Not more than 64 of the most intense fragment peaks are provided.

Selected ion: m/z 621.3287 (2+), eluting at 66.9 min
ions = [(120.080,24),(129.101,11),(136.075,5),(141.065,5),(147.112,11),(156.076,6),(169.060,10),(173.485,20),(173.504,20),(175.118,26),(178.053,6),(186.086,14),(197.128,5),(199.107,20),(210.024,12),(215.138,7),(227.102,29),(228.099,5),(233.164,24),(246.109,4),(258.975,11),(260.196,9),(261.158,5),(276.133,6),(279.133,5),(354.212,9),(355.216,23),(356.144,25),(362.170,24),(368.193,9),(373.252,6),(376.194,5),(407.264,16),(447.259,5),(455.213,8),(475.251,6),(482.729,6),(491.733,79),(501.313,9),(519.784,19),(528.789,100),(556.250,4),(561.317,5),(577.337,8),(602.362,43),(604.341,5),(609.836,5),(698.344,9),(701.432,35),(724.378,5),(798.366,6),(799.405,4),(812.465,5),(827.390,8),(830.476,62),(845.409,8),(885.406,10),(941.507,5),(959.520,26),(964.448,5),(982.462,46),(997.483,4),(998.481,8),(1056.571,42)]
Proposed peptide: ANPEEVTQVVR, 99%
Mods: none
Explained intensity: 48%
Cleavages seen: 8 of 10
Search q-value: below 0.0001
Organism: Mus musculus
Precursor neutral mass: 1240.643 Da
Residues whose order the peaks leave open: A1-N2
Peak assignments: 169.060: b2-NH3, 175.118: y1, 186.086: b2, 199.107: int. PE-CO, 227.102: int. PE, 356.144: int. PEE, 373.252: y3, 455.213: int. PEEV, 501.313: y4, 519.784: y9-H2O(2+), 528.789: y9(2+), 602.362: y5, 701.432: y6, 812.465: y7-H2O, 830.476: y7, 941.507: y8-H2O, 959.520: y8, 1056.571: y9

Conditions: The sample was prepared from Mus musculus. The study asks why tumor-associated macrophages cross-present antigens poorly, linking this to hyperactive lysosomal cysteine protease activity, and tests a lysosome-targeted DNA nanodevice (E64-DNA) that inhibits these proteases in mouse tumor models. Proteomics compared whole-cell lysates of M1 and M2 bone marrow-derived macrophages and sorted M1-like and M2-like tumor-associated macrophages. Cleaved with trypsin. Acquisition: HCD on Orbitrap Fusion Lumos.